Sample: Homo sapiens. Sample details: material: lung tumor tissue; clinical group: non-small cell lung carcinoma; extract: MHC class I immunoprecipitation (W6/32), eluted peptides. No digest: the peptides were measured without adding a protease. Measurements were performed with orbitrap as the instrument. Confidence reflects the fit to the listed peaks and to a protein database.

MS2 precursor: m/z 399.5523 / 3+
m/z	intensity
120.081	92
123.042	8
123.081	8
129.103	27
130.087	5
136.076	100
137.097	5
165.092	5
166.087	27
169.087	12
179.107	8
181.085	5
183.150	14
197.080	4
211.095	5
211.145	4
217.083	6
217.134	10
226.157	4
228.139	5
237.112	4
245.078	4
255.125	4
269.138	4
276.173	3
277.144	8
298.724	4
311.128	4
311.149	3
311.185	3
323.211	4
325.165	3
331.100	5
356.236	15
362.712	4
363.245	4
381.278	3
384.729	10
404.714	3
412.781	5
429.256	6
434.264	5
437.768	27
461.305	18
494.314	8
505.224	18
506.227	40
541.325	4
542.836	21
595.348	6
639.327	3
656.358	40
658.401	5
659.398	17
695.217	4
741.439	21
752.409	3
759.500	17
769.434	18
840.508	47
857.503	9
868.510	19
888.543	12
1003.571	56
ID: DEVRRLVYF - very strong
Modified residues: none
Calculated mass: 1195.6350 Da
Intensity explained: 44%
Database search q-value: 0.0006
Source protein: Dipeptidyl peptidase 8 (DPP8, Q6V1X1)
Protein's organism: Homo sapiens
Stretches of unproven order: D1-E2, V3-R5
Annotation:
120.081	92	Imm-F
123.042	8	none
123.081	8	none
129.103	27	none
130.087	5	none
136.076	100	Imm-Y
137.097	5	none
165.092	5	none
166.087	27	y1
169.087	12	none
179.107	8	none
181.085	5	none
183.150	14	none
197.080	4	none
211.095	5	none
211.145	4	none
217.083	6	a2
217.134	10	none
226.157	4	none
228.139	5	none
237.112	4	none
245.078	4	b2
255.125	4	none
269.138	4	none
276.173	3	none
277.144	8	none
298.724	4	none
311.128	4	none
311.149	3	none
311.185	3	none
323.211	4	none
325.165	3	none
331.100	5	none
356.236	15	none
362.712	4	none
363.245	4	none
381.278	3	none
384.729	10	none
404.714	3	none
412.781	5	none
429.256	6	none
434.264	5	none
437.768	27	none
461.305	18	none
494.314	8	none
505.224	18	none
506.227	40	none
541.325	4	int EVRR
542.836	21	none
595.348	6	none
639.327	3	b5-NH3
656.358	40	b5
658.401	5	none
659.398	17	none
695.217	4	none
741.439	21	a6
752.409	3	b6-NH3
759.500	17	none
769.434	18	b6
840.508	47	a7
857.503	9	none
868.510	19	b7
888.543	12	none
1003.571	56	none